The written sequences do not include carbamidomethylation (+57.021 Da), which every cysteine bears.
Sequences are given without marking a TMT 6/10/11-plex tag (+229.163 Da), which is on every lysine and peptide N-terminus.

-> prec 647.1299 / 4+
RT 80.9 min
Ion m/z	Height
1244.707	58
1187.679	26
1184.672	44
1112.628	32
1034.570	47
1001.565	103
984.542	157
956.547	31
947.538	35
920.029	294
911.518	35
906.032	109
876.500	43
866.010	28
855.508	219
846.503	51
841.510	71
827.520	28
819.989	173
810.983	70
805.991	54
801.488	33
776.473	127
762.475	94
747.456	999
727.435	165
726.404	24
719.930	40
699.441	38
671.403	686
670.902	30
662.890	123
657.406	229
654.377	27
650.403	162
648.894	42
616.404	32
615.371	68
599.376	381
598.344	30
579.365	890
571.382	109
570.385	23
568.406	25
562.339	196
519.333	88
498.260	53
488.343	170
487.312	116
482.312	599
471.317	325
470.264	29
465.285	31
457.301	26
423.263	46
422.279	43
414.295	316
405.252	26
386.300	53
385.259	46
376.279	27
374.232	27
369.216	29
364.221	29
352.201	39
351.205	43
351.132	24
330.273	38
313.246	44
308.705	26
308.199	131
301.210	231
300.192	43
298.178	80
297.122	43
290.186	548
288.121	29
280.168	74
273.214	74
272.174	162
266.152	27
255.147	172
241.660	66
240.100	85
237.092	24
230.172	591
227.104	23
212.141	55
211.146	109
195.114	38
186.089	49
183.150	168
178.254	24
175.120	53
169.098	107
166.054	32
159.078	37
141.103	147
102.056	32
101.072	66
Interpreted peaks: 175.120 [y1 +R], 272.174 [y2 +P], 385.259 [y3 +L], 482.312 [y4 +P], 241.660 [y4(2+)], 579.365 [y5 +P], 290.186 [y5(2+)], 650.403 [y6 +A], 747.456 [y7 +P], 374.232 [y7(2+)], 876.500 [y8 +E], 947.538 [y9 +A], 1034.570 [y10 +S], 1244.707 [y12 +PL], 801.488 [y13(2+) +K], 866.010 [y14(2+) +E], 301.210 [b1 +A], 414.295 [b2 +L], 471.317 [b3 +G], 599.376 [b4 +Q], 727.435 [b5 +Q], 984.542 [b7 +QE], 671.403 [b8(2+) +K], 719.930 [b9(2+) +P], 776.473 [b10(2+) +L], 819.989 [b11(2+) +S], 855.508 [b12(2+) +A], 920.029 [b13(2+) +E], 255.147 [y2-17], 465.285 [y4-17], 562.339 [y5-17], 662.890 [b8-17(2+)], 810.983 [b11-18(2+)], 846.503 [b12-18(2+)], 911.518 [b13-17(2+)], 273.214 [a1], 386.300 [a2], 571.382 [a4], 699.441 [a5], 956.547 [a7], 141.103 [internal PA-28], 159.078 [internal SA], 169.098 [internal PA], 183.150 [internal PL-28], 186.089 [internal GQ], 195.114 [internal PP], 211.146 [internal PL], 227.104 [internal EP], 266.152 [internal PAP], 280.168 [internal PLS-18], 288.121 [internal SAE], 298.178 [internal PLS], 308.199 [internal PPL], 369.216 [internal PLSA], 405.252 [internal PPLP], 487.312 [internal EK], 498.260 [internal PLSAE], 568.406 [internal KPL], 615.371 [internal QEK], 101.072 [imm. Q], 102.056 [imm. E], 230.172 [intact tag]
Candidates:
- ALGQQQEKPLSAEPAPPLPR 0.99
Modifications: only the fixed ones
Chemical formula: C110[13C]8H195N29[15N]2O33
Precursor error: +6.3 ppm
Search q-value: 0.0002
Species: Desulfitobacterium hafniense
Precursor neutral mass: 2584.490 Da
Residues whose order the peaks leave open: none

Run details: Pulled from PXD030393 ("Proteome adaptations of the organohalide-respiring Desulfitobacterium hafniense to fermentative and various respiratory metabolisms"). The material is from Desulfitobacterium hafniense DCB-2. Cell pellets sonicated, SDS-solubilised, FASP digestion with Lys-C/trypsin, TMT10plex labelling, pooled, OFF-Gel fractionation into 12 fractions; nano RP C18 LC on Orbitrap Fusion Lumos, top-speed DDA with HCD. Conditions of this sample: strain: DCB-2; material: cells; extract: OFF-Gel peptide fraction; fraction: 07. Proteolysis was carried out with trypsin. Acquisition details: instrument Orbitrap Fusion Lumos, fragmentation HCD.